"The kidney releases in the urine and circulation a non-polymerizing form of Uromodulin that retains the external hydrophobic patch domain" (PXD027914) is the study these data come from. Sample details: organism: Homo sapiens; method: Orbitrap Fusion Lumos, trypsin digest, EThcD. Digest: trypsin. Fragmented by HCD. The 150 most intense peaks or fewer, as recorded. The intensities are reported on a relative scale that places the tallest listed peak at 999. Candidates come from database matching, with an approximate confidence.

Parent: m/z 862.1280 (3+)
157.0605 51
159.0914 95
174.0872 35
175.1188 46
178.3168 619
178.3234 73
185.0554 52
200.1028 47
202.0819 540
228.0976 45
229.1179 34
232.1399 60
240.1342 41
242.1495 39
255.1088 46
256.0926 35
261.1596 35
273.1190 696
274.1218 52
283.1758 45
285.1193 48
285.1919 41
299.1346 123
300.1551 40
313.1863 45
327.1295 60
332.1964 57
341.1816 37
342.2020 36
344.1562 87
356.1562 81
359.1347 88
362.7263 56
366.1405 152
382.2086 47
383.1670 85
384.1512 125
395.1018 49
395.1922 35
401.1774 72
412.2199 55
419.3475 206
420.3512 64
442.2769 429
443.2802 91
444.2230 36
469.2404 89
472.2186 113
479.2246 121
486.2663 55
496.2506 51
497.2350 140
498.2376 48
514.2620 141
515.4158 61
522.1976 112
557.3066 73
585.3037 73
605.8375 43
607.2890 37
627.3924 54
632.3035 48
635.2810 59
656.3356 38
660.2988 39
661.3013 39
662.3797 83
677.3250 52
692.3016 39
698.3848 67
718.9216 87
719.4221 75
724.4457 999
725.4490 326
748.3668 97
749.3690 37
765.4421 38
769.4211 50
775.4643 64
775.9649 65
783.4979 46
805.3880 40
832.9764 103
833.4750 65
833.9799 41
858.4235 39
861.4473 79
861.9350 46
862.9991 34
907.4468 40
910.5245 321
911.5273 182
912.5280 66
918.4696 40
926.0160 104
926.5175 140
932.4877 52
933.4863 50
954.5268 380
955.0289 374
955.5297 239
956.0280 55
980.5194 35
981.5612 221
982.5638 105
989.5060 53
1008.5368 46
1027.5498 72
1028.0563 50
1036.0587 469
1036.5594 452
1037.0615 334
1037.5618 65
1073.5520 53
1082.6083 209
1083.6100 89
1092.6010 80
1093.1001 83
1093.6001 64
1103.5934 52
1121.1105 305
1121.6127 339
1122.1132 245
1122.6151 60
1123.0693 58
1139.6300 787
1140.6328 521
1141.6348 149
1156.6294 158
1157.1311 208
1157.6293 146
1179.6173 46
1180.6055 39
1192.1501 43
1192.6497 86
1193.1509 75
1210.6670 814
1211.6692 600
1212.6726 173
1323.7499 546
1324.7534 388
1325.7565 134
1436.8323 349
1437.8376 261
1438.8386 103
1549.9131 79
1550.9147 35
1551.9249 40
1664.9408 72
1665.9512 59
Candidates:
* SNAAGLYGWDILLAGTAWPGKPIGR (confidence 99%)
Modified residues: none | Formula: C120H182N32O32 | Precursor error: +0.9 ppm | Matched intensity: 81% | Order not shown by the fragments: S1-N2, G20-K21, P22-I23
Fragment annotation:
imm W	159.0914
a2+	174.0872
y1+	175.1188
b2-NH3+	185.0554
internal AAG	200.1028
b2+	202.0819
internal DI	229.1179
y2+	232.1399
internal AGL	242.1495
b3-H2O+	255.1088
b3-NH3+	256.0926
b3+	273.1190
b3+ iso1	274.1218
internal PGK	283.1758
internal AAGL	313.1863
b4-NH3+	327.1295
internal DIL	342.2020
b4+	344.1562
internal GWD	359.1347
y7++	362.7263
b5-H2O+	383.1670
b5-NH3+	384.1512
b5+	401.1774
y4+	442.2769
y4+ iso1	443.2802
internal GWDI	472.2186
a6+	486.2663
b6-H2O+	496.2506
b6-NH3+	497.2350
b6-NH3+ iso1	498.2376
b6+	514.2620
internal YGWD	522.1976
y12++	605.8375
y6+	627.3924
b7-NH3+	660.2988
y13++	662.3797
b7+	677.3250
y14++	718.9216
y14++ iso1	719.4221
y7+	724.4457
y7+ iso1	725.4490
y15++	775.4643
y15++ iso1	775.9649
y16++	832.9764
y16++ iso1	833.4750
y16++ iso2	833.9799
y8+	910.5245
y8+ iso1	911.5273
y8+ iso2	912.5280
y17++	926.0160
y17++ iso1	926.5175
y18++	954.5268
y18++ iso1	955.0289
y18++ iso2	955.5297
y18++ iso3	956.0280
y9+	981.5612
y9+ iso1	982.5638
y19-NH3++	1027.5498
y19-NH3++ iso1	1028.0563
y19++	1036.0587
y19++ iso1	1036.5594
y19++ iso2	1037.0615
y19++ iso3	1037.5618
y10+	1082.6083
y10+ iso1	1083.6100
y20++	1092.6010
y20++ iso1	1093.1001
y20++ iso2	1093.6001
y21++	1121.1105
y21++ iso1	1121.6127
y21++ iso2	1122.1132
y21++ iso3	1122.6151
y11+	1139.6300
y11+ iso1	1140.6328
y11+ iso2	1141.6348
y22++	1156.6294
y22++ iso1	1157.1311
y22++ iso2	1157.6293
y23++	1192.1501
y12-H2O+	1192.6497
y12+	1210.6670
y12+ iso1	1211.6692
y12+ iso2	1212.6726
y13+	1323.7499
y13+ iso1	1324.7534
y13+ iso2	1325.7565
y14+	1436.8323
y14+ iso1	1437.8376
y14+ iso2	1438.8386
y15+	1549.9131
y15+ iso1	1550.9147
y15+ iso2	1551.9249
y16+	1664.9408
y16+ iso1	1665.9512